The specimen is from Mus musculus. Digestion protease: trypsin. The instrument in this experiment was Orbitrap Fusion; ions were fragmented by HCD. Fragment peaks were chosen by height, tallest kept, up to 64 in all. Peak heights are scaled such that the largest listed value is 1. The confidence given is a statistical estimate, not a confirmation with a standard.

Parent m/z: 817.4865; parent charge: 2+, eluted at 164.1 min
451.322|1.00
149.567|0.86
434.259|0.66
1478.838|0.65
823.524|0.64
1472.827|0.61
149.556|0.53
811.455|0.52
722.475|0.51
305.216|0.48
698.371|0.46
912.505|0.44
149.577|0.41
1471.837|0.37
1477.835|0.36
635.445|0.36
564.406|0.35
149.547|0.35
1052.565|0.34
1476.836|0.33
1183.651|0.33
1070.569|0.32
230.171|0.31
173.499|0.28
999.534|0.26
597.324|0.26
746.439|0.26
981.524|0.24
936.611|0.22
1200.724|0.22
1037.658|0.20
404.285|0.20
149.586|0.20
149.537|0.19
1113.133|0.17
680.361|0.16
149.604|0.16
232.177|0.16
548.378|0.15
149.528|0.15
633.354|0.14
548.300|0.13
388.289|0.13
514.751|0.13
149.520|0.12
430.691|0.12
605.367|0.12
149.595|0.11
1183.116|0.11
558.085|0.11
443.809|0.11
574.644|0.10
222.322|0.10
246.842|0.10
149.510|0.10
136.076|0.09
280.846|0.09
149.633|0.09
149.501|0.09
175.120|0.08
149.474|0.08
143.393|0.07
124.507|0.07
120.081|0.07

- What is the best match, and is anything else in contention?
  1) [TMTpro]-EYTLTSALK[TMTpro] [99%]

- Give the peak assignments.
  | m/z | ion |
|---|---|
| 451.322 | y1 |
| 434.259 | b1 |
| 823.524 | y5 |
| 811.455 | b4 |
| 722.475 | y4 |
| 305.216 | tag ion |
| 698.371 | b3 |
| 912.505 | b5 |
| 635.445 | y3 |
| 564.406 | y2 |
| 1052.565 | b7-H2O |
| 1183.651 | b8 |
| 1070.569 | b7 |
| 999.534 | b6 |
| 597.324 | b2 |
| 981.524 | b6-H2O |
| 936.611 | y6 |
| 1200.724 | y8 |
| 1037.658 | y7 |
| 680.361 | b3-H2O |
| 136.076 | Imm-Y |

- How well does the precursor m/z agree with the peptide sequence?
  We calculate m/z 817.4865, so the error is 0.0 ppm.